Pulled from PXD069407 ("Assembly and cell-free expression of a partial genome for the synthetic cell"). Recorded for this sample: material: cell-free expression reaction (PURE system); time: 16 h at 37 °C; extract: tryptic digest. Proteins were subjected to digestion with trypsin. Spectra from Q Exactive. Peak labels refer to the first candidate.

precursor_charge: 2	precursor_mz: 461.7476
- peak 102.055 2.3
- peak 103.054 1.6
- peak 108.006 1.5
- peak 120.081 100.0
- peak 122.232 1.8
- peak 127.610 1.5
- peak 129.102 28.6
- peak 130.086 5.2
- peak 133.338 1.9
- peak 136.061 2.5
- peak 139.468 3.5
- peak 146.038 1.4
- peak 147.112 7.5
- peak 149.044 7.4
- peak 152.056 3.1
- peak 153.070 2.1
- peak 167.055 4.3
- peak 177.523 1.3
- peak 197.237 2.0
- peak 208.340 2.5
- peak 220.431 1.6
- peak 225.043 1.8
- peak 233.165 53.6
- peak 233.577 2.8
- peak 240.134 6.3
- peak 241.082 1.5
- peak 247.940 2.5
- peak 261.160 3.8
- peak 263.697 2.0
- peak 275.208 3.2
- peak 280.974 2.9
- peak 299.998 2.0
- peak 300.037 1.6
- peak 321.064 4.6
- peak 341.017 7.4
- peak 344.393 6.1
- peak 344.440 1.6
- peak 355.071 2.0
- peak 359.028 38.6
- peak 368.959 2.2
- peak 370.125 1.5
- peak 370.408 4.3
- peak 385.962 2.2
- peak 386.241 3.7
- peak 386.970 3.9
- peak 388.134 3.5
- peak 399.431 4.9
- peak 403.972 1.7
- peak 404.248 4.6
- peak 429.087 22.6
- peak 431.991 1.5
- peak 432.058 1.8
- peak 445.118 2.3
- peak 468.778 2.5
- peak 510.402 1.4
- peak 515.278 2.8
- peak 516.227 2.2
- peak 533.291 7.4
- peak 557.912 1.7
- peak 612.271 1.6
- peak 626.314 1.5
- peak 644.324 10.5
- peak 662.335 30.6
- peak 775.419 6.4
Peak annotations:
* 147.11 = y1 +K
* 275.21 = y2 +K
* 404.25 = y3 +E
* 533.29 = y4 +E
* 662.34 = y5 +E
* 775.42 = y6 +I
* 261.16 = b2 +FI
* 129.10 = y1-H2O
* 130.09 = y1-NH3
* 386.24 = y3-H2O
* 515.28 = y4-H2O
* 644.32 = y5-H2O
* 233.17 = a2
* 370.13 = int. EEE-H2O
* 388.13 = int. EEE
* 516.23 = int. EEEK
* 102.06 = immonium E
* 120.08 = immonium F
Peptide call: FIEEEKK
Confidence: high
Mods: none; Precursor mass error: -0.1 ppm; Backbone bonds with an ion: 6 of 6; From protein: Septum site-determining protein MinD (minD, P0AEZ5); Protein positions: 255-261; Order not fixed by the main ion series: none